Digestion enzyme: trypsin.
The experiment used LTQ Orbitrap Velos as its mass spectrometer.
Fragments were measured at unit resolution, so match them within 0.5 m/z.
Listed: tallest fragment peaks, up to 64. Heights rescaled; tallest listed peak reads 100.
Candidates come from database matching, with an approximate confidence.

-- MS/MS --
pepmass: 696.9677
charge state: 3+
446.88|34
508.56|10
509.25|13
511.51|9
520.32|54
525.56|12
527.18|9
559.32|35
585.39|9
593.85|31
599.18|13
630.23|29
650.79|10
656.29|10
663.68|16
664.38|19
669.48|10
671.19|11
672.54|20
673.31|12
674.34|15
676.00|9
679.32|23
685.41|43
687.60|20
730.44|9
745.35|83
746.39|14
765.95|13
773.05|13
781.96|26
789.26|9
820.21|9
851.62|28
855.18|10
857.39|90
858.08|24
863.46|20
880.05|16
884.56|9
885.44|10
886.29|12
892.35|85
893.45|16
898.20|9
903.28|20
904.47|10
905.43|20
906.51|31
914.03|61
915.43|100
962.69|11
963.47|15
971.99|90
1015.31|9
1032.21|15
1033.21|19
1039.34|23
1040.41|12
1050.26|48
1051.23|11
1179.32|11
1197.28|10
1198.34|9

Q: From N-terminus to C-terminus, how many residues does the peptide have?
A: It contains 17 residues.

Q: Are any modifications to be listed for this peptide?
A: Yes, the following: oxidation on M10.

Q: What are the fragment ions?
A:
m/z 446.88: y8++
m/z 520.32: y9++
m/z 525.56: b8++
m/z 527.18: b4+
m/z 559.32: y5+
m/z 593.85: y10++
m/z 599.18: b9++
m/z 630.23: y6+
m/z 650.79: y11++
m/z 656.29: b5-H2O+
m/z 674.34: b5+
m/z 730.44: b11++
m/z 745.35: y7+
m/z 746.39: y7+ isotope
m/z 765.95: b12++
m/z 781.96: y13++
m/z 789.26: b6+
m/z 863.46: y14++
m/z 880.05: b14++
m/z 886.29: b7-NH3+
m/z 892.35: y8+
m/z 893.45: y8+ isotope
m/z 903.28: b7+
m/z 904.47: b7+ isotope
m/z 906.51: b15-H2O++
m/z 914.03: y15++
m/z 915.43: b15++
m/z 971.99: b16++
m/z 1039.34: y9+
m/z 1040.41: y9+ isotope
m/z 1050.26: b8+
m/z 1051.23: b8+ isotope
m/z 1197.28: b9+
m/z 1198.34: b9+ isotope

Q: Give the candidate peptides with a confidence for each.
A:
  MMTYFDNFFM(ox)DANNAIK, probability 99%

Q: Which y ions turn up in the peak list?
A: y5, y6, y7, y8, y9, y10, y11, y13, y14 and y15.

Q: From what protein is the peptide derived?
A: Hexamerin (A0A2D0YV46), residues 558 to 574; it is shared, with other genes numbering 1.